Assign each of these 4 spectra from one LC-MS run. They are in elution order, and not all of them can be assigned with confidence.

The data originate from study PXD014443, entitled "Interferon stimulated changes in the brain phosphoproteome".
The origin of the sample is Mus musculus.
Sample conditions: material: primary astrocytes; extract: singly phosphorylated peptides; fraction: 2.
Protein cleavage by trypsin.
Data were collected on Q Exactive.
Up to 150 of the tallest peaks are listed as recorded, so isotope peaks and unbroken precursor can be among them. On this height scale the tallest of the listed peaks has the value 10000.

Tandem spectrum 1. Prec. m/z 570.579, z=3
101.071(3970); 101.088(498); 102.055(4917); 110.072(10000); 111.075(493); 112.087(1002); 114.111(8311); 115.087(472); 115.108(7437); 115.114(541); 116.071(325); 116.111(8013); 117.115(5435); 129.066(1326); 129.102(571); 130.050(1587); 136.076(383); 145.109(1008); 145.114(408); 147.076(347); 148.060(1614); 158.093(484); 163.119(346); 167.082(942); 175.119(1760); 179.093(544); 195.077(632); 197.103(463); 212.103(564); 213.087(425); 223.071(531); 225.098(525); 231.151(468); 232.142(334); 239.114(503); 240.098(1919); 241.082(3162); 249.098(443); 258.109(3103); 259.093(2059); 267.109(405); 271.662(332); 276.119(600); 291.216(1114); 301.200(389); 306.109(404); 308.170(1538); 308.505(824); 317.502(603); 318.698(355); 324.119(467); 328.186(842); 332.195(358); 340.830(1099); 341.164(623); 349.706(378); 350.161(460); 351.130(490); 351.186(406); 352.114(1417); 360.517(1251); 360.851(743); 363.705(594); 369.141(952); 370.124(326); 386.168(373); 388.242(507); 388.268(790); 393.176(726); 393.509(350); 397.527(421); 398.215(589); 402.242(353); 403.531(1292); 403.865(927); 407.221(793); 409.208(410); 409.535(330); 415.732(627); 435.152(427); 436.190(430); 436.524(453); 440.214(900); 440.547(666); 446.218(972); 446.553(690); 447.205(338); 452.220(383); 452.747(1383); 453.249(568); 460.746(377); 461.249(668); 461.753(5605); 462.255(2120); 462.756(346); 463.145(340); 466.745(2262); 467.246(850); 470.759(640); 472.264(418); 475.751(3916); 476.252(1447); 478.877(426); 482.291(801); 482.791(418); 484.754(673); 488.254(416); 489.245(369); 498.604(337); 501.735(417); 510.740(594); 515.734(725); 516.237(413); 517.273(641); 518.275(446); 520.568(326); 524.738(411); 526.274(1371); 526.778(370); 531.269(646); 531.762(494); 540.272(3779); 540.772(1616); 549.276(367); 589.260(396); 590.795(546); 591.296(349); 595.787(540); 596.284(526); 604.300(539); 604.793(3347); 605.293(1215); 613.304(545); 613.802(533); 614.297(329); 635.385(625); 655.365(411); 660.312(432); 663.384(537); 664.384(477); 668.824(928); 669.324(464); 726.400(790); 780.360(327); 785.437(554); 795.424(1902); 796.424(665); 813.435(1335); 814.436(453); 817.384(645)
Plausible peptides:
  [iTRAQ4plex]-SRTPS[Phospho]ASHEEQQE | 75%
  [iTRAQ4plex]-SRT[Phospho]PSASHEEQQE | 20%
The fragments leave the site open.
Identified fragments (first sequence): y1 +E 148.060; y2 +Q 276.119; b1 +[iTRAQ4plex]-S 232.142; b2 +R 388.242; b8++ 524.738; b9++ +E 589.260; y1-H2O 130.050; y2-H2O 258.109; y2-NH3 259.093; y3-H2O 386.168; b3-NH3 472.264; b5-H3PO4 655.365; b5-H3PO4++ 328.186; b6-H3PO4 726.400; b6-H3PO4++ 363.705; b7-H3PO4 813.435; b7-H3PO4++ 407.221; b7-H2O++ 447.205; b8-H3PO4++ 475.751; b8-H2O++ 515.734; b9-H3PO4++ 540.272; b10-H3PO4++ 604.793; b11-H3PO4++ 668.824; Q immonium 101.071; E immonium 102.055; H immonium 110.072; R-NH3 immonium 112.087; tag ion 145.109; reporter ion 114.111; reporter ion 115.108; reporter ion 115.114; reporter ion 116.111; reporter ion 117.115; H immonium 13C 111.075; b8-H3PO4++ 13C 476.252; b8-H2O++ 13C 516.237; b9-H3PO4++ 13C 540.772; b10-H3PO4++ 13C 605.293; b11-H3PO4++ 13C 669.324; b7-H3PO4 13C 814.436

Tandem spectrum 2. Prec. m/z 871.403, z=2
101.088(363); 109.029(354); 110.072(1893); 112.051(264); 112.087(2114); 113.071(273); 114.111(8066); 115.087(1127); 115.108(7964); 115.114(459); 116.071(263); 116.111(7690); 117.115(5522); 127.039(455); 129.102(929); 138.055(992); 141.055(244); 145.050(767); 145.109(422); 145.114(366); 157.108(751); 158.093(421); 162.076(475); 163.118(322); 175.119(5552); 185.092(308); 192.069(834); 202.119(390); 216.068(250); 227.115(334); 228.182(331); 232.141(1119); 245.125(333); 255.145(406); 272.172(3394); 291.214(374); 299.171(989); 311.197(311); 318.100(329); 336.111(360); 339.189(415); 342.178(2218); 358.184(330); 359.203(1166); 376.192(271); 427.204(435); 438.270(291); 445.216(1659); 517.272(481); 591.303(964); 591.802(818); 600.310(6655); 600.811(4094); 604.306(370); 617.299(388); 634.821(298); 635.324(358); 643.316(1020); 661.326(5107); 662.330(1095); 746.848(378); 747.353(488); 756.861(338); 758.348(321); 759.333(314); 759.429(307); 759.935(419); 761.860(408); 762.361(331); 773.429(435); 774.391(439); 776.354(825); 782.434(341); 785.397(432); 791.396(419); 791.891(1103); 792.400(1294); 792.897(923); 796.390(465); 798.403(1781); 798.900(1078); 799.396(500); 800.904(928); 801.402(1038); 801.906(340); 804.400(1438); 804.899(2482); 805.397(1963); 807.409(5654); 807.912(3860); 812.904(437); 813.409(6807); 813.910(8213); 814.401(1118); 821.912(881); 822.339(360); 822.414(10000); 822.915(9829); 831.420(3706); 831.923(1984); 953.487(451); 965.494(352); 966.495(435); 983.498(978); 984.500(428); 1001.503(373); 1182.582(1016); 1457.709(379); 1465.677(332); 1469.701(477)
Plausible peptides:
  [iTRAQ4plex]-SGSS[Phospho]PGLRDGSGTPSR | 99%
Chemical formula: C63[13C]3H113N23[15N]O29P; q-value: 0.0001
Identified fragments: y1 +R 175.119; y3 +PS 359.203; y5 +GT 517.272; y6 +S 604.306; y7 +G 661.326; y8 +D 776.354; y12++ 600.310; b1 +[iTRAQ4plex]-S 232.141; b3 +GS 376.192; y1-H2O 157.108; y1-NH3 158.093; y2-NH3 245.125; y3-NH3 342.178; y7-H2O 643.316; y8-H2O 758.348; y8-NH3 759.333; y12-NH3 1182.582; y12-H2O++ 591.303; y13-H3PO4++ 634.821; b3-H2O 358.184; b4-H3PO4 445.216; b9-H3PO4 983.498; b15-H3PO4 1469.701; p-H3PO4++ 822.414; R-NH3 immonium 112.087; tag ion 145.109; reporter ion 114.111; reporter ion 115.108; reporter ion 115.114; reporter ion 116.111; reporter ion 117.115; y12-H2O++ 13C 591.802; y12++ 13C 600.811; y13-H3PO4++ 13C 635.324; y7 13C 662.330; p-H3PO4++ 13C 822.915; b9-H3PO4 13C 984.500

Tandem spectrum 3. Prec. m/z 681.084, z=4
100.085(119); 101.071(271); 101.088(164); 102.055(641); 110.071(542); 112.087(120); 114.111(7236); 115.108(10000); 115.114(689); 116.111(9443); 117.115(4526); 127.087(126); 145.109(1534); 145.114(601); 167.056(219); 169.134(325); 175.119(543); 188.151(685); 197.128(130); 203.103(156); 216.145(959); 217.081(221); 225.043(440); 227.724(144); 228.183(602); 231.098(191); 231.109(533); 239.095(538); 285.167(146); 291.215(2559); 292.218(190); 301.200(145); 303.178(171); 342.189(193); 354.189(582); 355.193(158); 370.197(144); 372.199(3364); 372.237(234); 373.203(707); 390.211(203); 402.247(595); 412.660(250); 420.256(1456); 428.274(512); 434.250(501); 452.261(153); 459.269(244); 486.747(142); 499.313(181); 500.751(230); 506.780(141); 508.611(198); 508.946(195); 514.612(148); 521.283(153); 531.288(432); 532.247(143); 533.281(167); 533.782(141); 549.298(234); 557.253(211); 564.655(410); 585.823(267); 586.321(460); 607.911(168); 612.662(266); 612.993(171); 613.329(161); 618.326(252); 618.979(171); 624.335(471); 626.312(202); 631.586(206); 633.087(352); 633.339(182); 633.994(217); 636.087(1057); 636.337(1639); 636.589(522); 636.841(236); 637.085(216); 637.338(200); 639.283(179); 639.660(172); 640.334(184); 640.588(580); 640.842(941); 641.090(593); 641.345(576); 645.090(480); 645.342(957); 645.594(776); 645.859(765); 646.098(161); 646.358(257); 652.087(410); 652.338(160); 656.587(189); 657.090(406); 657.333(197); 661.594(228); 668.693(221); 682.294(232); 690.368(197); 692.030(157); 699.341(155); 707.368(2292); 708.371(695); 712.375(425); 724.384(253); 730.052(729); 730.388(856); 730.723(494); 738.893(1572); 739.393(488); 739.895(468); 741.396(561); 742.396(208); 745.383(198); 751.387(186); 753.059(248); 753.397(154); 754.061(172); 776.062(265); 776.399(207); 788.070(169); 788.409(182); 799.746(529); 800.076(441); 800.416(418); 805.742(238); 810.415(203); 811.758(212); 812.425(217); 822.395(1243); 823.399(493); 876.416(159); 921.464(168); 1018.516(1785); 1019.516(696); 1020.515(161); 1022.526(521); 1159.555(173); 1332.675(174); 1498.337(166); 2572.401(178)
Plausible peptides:
  [iTRAQ4plex]-ASSPS[Phospho]GK[iTRAQ4plex]M[Oxidation]DGEK[iTRAQ4plex]PVDASEEK[iTRAQ4plex] | 65%
  [iTRAQ4plex]-ASS[Phospho]PSGK[iTRAQ4plex]M[Oxidation]DGEK[iTRAQ4plex]PVDASEEK[iTRAQ4plex] | 35%
The fragments leave the site open.
Identified fragments (first sequence): y1 +K[iTRAQ4plex] 291.215; y2 +E 420.256; y3 +E 549.298; y4 +S 636.337; y5 +A 707.368; y5++ 354.189; y6 +D 822.395; y7 +V 921.464; y8 +P 1018.516; y9++ +K[iTRAQ4plex] 645.859; y11++ +GE 738.893; b1 +[iTRAQ4plex]-A 216.145; b2 +S 303.178; b3 +S 390.211; y2-H2O 402.247; y3-H2O 531.288; y4-H2O 618.326; y8-H2O++ 500.751; b2-H2O 285.167; b3-H2O 372.199; b8-NH3++ 557.253; a1 188.151; p-H3PO4++++ 656.587; internal-PV-CO 169.134; internal-PV 197.128; internal-SE 217.081; internal-GEK[iTRAQ4plex] 459.269; E immonium 102.055; tag ion 145.109; reporter ion 114.111; reporter ion 115.108; reporter ion 115.114; reporter ion 116.111; reporter ion 117.115; y1 13C 292.218; b3-H2O 13C 373.203; y9++ 13C 646.358; y5 13C 708.371; y11++ 13C 739.393; y11++ 13C2 739.895; y6 13C 823.399; y8 13C 1019.516; y8 13C2 1020.515

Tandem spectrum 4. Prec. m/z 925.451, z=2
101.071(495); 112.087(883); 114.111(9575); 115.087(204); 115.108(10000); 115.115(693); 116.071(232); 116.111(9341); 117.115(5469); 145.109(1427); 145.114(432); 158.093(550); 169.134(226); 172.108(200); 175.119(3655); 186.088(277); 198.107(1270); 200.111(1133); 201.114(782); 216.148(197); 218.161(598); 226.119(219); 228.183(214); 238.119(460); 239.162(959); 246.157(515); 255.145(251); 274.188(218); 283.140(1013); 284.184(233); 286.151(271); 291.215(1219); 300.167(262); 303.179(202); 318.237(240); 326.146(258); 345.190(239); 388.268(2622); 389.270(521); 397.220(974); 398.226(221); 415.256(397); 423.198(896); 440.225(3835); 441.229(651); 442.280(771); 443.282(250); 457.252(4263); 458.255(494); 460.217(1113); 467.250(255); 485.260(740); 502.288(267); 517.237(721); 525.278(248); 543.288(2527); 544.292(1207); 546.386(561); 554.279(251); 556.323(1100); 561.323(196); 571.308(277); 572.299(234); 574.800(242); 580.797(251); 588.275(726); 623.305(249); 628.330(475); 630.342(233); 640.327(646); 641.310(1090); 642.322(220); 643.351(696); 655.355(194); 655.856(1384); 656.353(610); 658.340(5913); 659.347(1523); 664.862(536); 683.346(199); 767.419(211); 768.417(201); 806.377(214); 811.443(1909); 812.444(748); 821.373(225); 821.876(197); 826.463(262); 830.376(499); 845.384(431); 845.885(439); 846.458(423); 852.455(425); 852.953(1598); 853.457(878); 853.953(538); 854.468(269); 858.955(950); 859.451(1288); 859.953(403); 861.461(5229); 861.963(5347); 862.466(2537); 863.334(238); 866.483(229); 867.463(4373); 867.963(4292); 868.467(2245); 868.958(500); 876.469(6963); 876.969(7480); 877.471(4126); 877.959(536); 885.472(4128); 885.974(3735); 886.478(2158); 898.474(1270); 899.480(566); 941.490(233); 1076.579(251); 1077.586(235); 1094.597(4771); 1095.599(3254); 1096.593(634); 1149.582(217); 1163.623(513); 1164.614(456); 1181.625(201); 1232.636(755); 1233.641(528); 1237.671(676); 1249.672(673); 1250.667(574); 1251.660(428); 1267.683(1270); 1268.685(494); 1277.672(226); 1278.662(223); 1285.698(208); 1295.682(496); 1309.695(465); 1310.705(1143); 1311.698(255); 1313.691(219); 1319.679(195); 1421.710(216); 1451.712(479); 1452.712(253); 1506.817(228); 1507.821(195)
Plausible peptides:
  [iTRAQ4plex]-RNSSS[Phospho]PVSPASVPGQR | 90%
Chemical formula: C70[13C]3H125N25[15N]O28P
Identified fragments: y1 +R 175.119; y2 +Q 303.179; y4 +PG 457.252; y5 +V 556.323; y6 +S 643.351; y8 +PA 811.443; y9 +S 898.474; y11 +PV 1094.597; b2 +[iTRAQ4plex]-RN 415.256; b3 +S 502.288; y1-NH3 158.093; y2-NH3 286.151; y4-NH3 440.225; y8-H2O++ 397.220; y11-H2O 1076.579; y12-H3PO4 1163.623; y15-H3PO4 1451.712; b3-NH3 485.260; b4-H2O 571.308; b4-NH3 572.299; b5-H3PO4 658.340; b8-H3PO4 941.490; b12-H3PO4 1295.682; p-H3PO4++ 876.469; internal-GQ 186.088; internal-PGQ 283.140; Q immonium 101.071; R-NH3 immonium 112.087; tag ion 145.109; reporter ion 114.111; reporter ion 115.108; reporter ion 115.115; reporter ion 116.111; reporter ion 117.115; y4-NH3 13C 441.229; y4 13C 458.255; b5-H3PO4 13C 659.347; y8 13C 812.444; p-H3PO4++ 13C 876.969; p-H3PO4++ 13C2 877.471; y9 13C 899.480; y11-H2O 13C 1077.586; y11 13C 1095.599; y11 13C2 1096.593; y15-H3PO4 13C 1452.712